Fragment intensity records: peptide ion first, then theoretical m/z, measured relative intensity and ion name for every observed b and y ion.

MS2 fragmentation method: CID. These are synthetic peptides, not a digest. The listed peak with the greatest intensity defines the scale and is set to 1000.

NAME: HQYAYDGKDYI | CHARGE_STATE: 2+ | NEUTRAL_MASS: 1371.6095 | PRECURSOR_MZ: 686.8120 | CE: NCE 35
m/z;Int.;Annotation
266.125;160;b2
295.165;60;y2
298.158;30;y5 2+
332.148;10;b5 2+
355.671;50;y6 2+
389.661;30;b6 2+
410.192;50;y3
429.188;140;b3
437.203;20;y7 2+
472.722;40;y8 2+
482.220;50;b8 2+
500.225;140;b4
538.287;160;y4
539.733;430;b9 2+
554.253;130;y9 2+
595.309;340;y5
618.283;60;y10 2+
621.265;1000;b10 2+
663.289;240;b5
710.336;60;y6
778.315;220;b6
835.337;40;b7
873.399;110;y7
944.436;130;y8
963.432;130;b8
1078.459;60;b9
1107.499;350;y9
1235.558;20;y10
1241.522;10;b10

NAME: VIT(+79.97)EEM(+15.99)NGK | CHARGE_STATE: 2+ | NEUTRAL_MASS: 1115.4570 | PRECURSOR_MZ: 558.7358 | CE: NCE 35
m/z;Int.;Annotation
204.134;40;y2
213.160;290;b2
318.177;50;y3
394.174;120;b3
452.660;20;y7 2+
465.213;130;y4
523.216;140;b4
594.255;220;y5
652.259;80;b5
723.298;170;y6
799.294;50;b6
904.312;1000;y7
913.337;20;b7
970.359;10;b8
1017.396;20;y8

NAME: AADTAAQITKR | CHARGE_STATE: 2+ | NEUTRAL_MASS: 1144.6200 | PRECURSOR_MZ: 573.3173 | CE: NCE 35
m/z;Int.;Annotation
175.119;140;y1
258.108;110;b3
303.214;90;y2
323.206;40;y5 2+
359.156;290;b4
394.243;190;y7 2+
404.262;360;y3
430.193;210;b5
444.767;830;y8 2+
486.261;60;b10 2+
501.230;100;b6
502.280;900;y9 2+
517.346;370;y4
537.799;330;y10 2+
629.289;70;b7
645.404;420;y5
716.441;1000;y6
742.373;60;b8
787.478;390;y7
843.421;50;b9
888.526;130;y8
971.516;90;b10
1003.553;120;y9

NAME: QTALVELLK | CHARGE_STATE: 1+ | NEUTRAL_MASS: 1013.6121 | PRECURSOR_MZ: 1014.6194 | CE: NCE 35
m/z;Int.;Annotation
373.281;117;y3
414.235;117;b4
502.324;545;y4
513.303;91;b5
601.392;286;y5
642.346;299;b6
714.476;234;y6
755.430;792;b7
785.513;208;y7
868.514;1000;b8
886.561;403;y8

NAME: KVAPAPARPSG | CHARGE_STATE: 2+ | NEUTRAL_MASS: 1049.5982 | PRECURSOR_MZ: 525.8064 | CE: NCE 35
m/z;Int.;Annotation
228.171;80;b2
260.124;20;y3
292.661;30;y6 2+
299.208;210;b3
328.180;20;y7 2+
376.706;170;y8 2+
396.261;30;b4
412.225;260;y9 2+
416.225;10;y4
467.298;70;b5
487.262;20;y5
488.290;10;b10 2+
584.315;260;y6
655.352;80;y7
752.405;1000;y8
791.489;30;b8
823.442;650;y9
922.510;260;y10

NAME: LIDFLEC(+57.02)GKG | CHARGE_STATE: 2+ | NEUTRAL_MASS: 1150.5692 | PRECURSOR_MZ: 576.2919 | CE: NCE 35
m/z;Int.;Annotation
227.175;200;b2
261.156;42;y3
342.202;158;b3
421.186;147;y4
463.208;32;y8 2+
489.271;221;b4
519.750;53;y9 2+
538.776;305;b9 2+
550.229;305;y5
602.355;242;b5
663.313;200;y6
731.397;211;b6
810.381;200;y7
891.428;74;b7
925.408;1000;y8
948.450;63;b8
1038.492;32;y9

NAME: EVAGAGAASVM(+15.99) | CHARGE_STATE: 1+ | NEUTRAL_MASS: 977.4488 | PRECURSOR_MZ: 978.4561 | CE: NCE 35
m/z;Int.;Annotation
300.155;16;b3
352.154;63;y3
423.191;238;y4
428.214;16;b5
485.235;32;b6
494.228;95;y5
551.249;349;y6
556.273;222;b7
622.286;127;y7
627.310;667;b8
679.308;778;y8
714.342;460;b9
750.345;810;y9
813.410;1000;b10

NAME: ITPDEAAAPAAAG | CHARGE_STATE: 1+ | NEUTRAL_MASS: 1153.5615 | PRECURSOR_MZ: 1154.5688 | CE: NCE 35
m/z;Int.;Annotation
386.203;80;y5
457.241;70;y6
528.278;20;y7
556.261;10;b5
599.315;20;y8
627.298;20;b6
698.336;50;b7
728.357;20;y9
769.373;1000;b8
866.425;50;b9
937.463;170;b10
940.437;350;y11
1008.500;610;b11
1079.537;960;b12

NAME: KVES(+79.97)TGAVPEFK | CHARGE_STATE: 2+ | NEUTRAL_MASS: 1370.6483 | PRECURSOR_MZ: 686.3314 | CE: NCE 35
m/z;Int.;Annotation
228.171;40;b2
294.181;240;y2
345.695;20;y6 2+
357.213;70;b3
374.205;30;y7 2+
377.163;10;b7 2+
423.224;40;y3
424.729;30;y8 2+
426.697;150;b8 2+
475.223;20;b9 2+
508.228;30;y9 2+
520.277;1000;y4
524.212;50;b4
539.744;50;b10 2+
572.750;40;y10 2+
613.279;40;b11 2+
619.345;150;y5
622.284;80;y11 2+
625.259;40;b5
747.404;100;y7
753.318;70;b7
848.451;90;y8
852.386;640;b8
949.439;10;b9
1015.450;40;y9
1078.482;110;b10
1144.492;20;y10
1225.550;50;b11
1243.561;50;y11

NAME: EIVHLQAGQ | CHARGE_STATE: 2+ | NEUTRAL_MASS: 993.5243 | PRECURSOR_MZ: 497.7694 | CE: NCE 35
m/z;Int.;Annotation
147.076;180;y1
204.098;620;y2
240.134;30;b4 2+
243.134;30;b2
275.135;850;y3
296.676;150;b5 2+
342.202;150;b3
396.224;110;b7 2+
403.194;200;y4
424.735;300;b8 2+
433.248;70;y8 2+
479.261;1000;b4
516.278;380;y5
592.345;60;b5
653.337;90;y6
720.404;700;b6
752.405;110;y7
791.441;200;b7
848.462;250;b8
865.489;70;y8

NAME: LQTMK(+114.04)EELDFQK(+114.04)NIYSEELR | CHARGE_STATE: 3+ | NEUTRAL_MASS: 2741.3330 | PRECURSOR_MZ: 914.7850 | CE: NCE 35
m/z;Int.;Annotation
288.203;80;y2
343.198;60;b3
358.692;10;b5 2+
398.695;20;y6 2+
417.246;90;y3
474.238;30;b4
487.734;150;b7 2+
544.276;20;b8 2+
546.288;70;y4
633.320;580;y5
675.324;30;b10 2+
697.357;60;y10 2+
716.376;110;b5
739.353;50;b11 2+
770.891;490;y11 2+
796.384;1000;y6
828.405;410;y12 2+
845.419;80;b6
860.422;230;b12 2+
884.947;130;y13 2+
909.468;50;y7
917.444;10;b13 2+
949.468;50;y14 2+
974.461;400;b7
1013.989;130;y15 2+
1023.511;440;y8
1055.517;110;b15 2+
1087.545;130;b8
1099.033;30;b16 2+
1135.058;410;y16 2+
1163.555;50;b17 2+
1200.579;330;y17 2+
1202.572;190;b9
1228.076;150;b18 2+
1251.102;720;y18 2+
1265.648;150;y9
1284.618;70;b19 2+
1315.132;30;y19 2+
1349.641;70;b10
1393.707;50;y10
1477.699;80;b11
1540.775;40;y11
1655.802;20;y12

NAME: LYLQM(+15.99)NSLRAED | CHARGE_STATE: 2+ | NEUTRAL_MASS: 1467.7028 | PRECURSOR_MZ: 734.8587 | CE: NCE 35
m/z;Int.;Annotation
263.087;20;y2
277.155;90;b2
334.124;40;y3
390.239;50;b3
490.226;230;y4
518.297;40;b4
540.243;50;y9 2+
568.300;220;b9 2+
596.785;350;y10 2+
603.310;340;y5
665.333;50;b5
668.340;1000;b11 2+
678.317;90;y11 2+
690.342;140;y6
779.376;30;b6
804.385;120;y7
866.408;30;b7
951.420;160;y8
979.492;90;b8
1079.479;130;y9
1135.593;200;b9
1192.563;110;y10
1206.630;120;b10

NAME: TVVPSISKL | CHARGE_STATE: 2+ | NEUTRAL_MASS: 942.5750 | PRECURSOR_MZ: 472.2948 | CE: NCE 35
m/z;Int.;Annotation
201.123;500;b2
260.197;20;y2
300.192;360;b3
322.703;50;y6 2+
347.229;20;y3
372.237;240;y7 2+
406.747;70;b8 2+
460.313;20;y4
547.345;20;y5
597.361;20;b6
644.398;1000;y6
684.393;30;b7
743.466;640;y7
812.488;40;b8

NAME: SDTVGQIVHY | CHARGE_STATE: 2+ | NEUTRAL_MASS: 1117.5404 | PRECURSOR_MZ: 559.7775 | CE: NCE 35
m/z;Int.;Annotation
182.081;20;y1
203.066;40;b2
304.114;130;b3
319.140;250;y2
358.690;20;y6 2+
403.182;140;b4
418.208;150;y3
458.748;220;y8 2+
460.204;90;b5
469.241;40;b9 2+
516.261;10;y9 2+
531.293;310;y4
588.262;100;b6
659.351;110;y5
701.346;90;b7
716.373;1000;y6
800.415;150;b8
815.441;190;y7
916.489;110;y8
937.474;40;b9